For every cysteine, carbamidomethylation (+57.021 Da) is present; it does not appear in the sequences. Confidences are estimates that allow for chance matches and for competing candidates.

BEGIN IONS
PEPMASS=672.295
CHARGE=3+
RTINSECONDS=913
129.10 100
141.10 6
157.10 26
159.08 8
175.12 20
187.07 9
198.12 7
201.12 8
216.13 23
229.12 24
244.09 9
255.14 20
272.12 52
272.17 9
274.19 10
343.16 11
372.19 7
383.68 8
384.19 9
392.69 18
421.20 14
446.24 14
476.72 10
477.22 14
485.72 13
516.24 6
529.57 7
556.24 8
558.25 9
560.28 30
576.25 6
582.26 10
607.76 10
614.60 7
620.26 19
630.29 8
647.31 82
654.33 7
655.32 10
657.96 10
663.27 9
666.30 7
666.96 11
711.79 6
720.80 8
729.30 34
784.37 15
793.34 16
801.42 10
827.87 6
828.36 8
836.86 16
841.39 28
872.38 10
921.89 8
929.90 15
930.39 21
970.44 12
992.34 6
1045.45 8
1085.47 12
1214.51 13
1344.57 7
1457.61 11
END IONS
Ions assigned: 175.12 is y1 | 272.17 is y2 | 446.24 is y4 | 560.28 is y5 | 647.31 is y6 | 784.37 is y7 | 392.69 is y7 2+ | 841.39 is y8 | 421.20 is y8 2+ | 970.44 is y9 | 485.72 is y9 2+ | 1085.47 is y10 | 1214.51 is y11 | 607.76 is y11 2+ | 729.30 is y13 2+ | 793.34 is y14 2+ | 836.86 is y15 2+ | 558.25 is y15 3+ | 872.38 is y16 2+ | 929.90 is y17 2+ | 620.26 is y17 3+ | 157.10 is b1 | 272.12 is b2 | 343.16 is b3 | 1045.45 is b9 | 255.14 is y2-NH3 | 630.29 is y6-NH3 | 383.68 is y7-H2O 2+ | 476.72 is y9-H2O 2+ | 663.27 is y12-H2O 2+ | 827.87 is y15-H2O 2+ | 654.33 is b6-H2O | 129.10 is a1 | 666.30 is precursor-H2O 3+ | 159.08 is int(AS) | 187.07 is int(DA) | 198.12 is int(SK-H2O) | 216.13 is int(SK) | 244.09 is int(NE) | 372.19 is int(KNE) | 828.36 is y15-H2O 2+ isotope | 930.39 is y17 2+ isotope
Peptide candidates:
1. (carb)-IDASKNEEDEGHSNSSPR, probability 0.99
Modifications: carbamylation on the N-terminus; Elemental formula: C78H123N27O36; Calculated mass: 2013.8624 Da; Share of listed intensity explained: 79%; Residues the ladder does not order: N6-E7

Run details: The sample comes from Homo sapiens. The proteins had been digested by trypsin. The technique used to fragment the peptides was HCD.